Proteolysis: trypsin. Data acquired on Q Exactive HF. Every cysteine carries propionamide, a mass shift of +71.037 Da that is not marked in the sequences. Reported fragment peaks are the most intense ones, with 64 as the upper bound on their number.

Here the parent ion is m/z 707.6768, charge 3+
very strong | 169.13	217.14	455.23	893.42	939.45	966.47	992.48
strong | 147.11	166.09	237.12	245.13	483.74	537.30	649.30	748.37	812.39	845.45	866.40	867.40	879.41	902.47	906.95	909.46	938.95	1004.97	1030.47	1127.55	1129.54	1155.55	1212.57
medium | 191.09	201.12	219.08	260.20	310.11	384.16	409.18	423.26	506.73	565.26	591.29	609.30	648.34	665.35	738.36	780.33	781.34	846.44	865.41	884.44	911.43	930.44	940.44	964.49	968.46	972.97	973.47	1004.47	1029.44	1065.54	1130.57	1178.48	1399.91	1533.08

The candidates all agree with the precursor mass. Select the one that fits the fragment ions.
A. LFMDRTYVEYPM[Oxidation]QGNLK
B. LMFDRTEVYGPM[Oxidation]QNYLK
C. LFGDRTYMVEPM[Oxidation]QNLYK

Candidate B.

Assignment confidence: confident
Annotated peaks: 147.11 is y1; 217.14 is a2; 245.13 is b2; 260.20 is y2; 423.26 is y3; 455.23 is y7++; 483.74 is y8++; 537.30 is y4; 565.26 is y9++; 648.34 is y5-NH3; 665.35 is y5; 812.39 is y6; 845.45 is y7-CH4SO; 865.41 is y14++; 893.42 is b7; 902.47 is y8-CH4SO; 906.95 is y15-CH4SO++; 930.44 is y15-NH3++; 938.95 is y15++; 939.45 is y15++ isotope; 964.49 is a8; 966.47 is y8; 992.48 is b8; 1004.47 is y16++; 1004.97 is y16++ isotope; 1065.54 is y9-CH4SO; 1127.55 is a9; 1129.54 is y9; 1155.55 is b9; 1212.57 is b10